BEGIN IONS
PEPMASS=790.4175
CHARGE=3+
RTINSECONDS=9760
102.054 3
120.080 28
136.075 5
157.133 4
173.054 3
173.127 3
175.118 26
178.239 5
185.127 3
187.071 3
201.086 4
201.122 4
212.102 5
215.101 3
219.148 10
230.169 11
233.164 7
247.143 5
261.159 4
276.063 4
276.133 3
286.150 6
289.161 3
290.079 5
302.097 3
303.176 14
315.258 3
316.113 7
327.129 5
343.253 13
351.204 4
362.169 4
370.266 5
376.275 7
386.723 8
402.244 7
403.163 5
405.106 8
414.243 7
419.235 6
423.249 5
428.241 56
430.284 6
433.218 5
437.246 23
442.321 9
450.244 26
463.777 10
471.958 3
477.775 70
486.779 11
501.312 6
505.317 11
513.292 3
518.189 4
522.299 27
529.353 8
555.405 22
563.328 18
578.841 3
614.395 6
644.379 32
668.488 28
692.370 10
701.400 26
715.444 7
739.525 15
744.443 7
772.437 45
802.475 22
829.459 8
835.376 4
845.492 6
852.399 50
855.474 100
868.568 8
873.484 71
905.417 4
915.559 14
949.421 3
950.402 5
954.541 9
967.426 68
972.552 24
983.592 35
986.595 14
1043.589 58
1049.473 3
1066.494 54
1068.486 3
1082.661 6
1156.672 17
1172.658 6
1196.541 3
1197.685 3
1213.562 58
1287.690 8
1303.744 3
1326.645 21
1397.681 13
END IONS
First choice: [TMT6plex]-LSVDGATVALFVDC[Carbamidomethyl]ELFQR [confident]
Chemical formula: C103[13C]4H170N25[15N]O32S
Calculated monoisotopic mass: 2368.2300 Da
Share of listed intensity explained: 64%
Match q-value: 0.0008
Species: Felis catus
Neutral mass: 2368.231 Da
Cleavage: one end was not made by the enzyme
Ions assigned: y1 +R = 175.118, y2 +Q = 303.176, y3 +F = 450.244, y4 +L = 563.328, y5 +E = 692.370, y6 +C[Carbamidomethyl] = 852.399, y7 +D = 967.426, y8 +V = 1066.494, y9 +F = 1213.562, y10 +L = 1326.645, y11 +A = 1397.681, b1 +[TMT6plex]-L = 343.253, b2 +S = 430.284, b3 +V = 529.353, b4 +D = 644.379, b5 +G = 701.400, b6 +A = 772.437, b7 +T = 873.484, b8 +V = 972.552, b9 +A = 1043.589, b10 +L = 1156.672, b11 +F = 1303.744, y2-NH3 = 286.150, y3-NH3 = 433.218, y6-NH3 = 835.376, y7-H2O = 949.421, y7-NH3 = 950.402, y8-NH3 = 1049.473, y9-NH3 = 1196.541, b7-H2O = 855.474, b8-H2O = 954.541, a1 = 315.258, a6 = 744.443, a7 = 845.492, internal AL-CO = 157.133, internal DG = 173.054, internal TV-CO = 173.127, internal AL = 185.127, internal TV = 201.122, internal VD = 215.101, internal FV-CO = 219.148, internal LF-CO = 233.164, internal FV = 247.143, internal LF = 261.159, internal DC[Carbamidomethyl] = 276.063, internal FQ = 276.133, internal C[Carbamidomethyl]E = 290.079, internal FVD = 362.169, internal C[Carbamidomethyl]EL = 403.163, internal DC[Carbamidomethyl]E = 405.106, internal DC[Carbamidomethyl]EL = 518.189, imm. E = 102.054, imm. F = 120.080, intact tag = 230.169

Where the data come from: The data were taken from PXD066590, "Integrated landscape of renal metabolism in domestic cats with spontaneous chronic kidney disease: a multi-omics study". The sample analysed here came from Felis catus. Sample details: material: kidney cortex. Digestion was done with trypsin. The spectra were recorded on Orbitrap Fusion Lumos.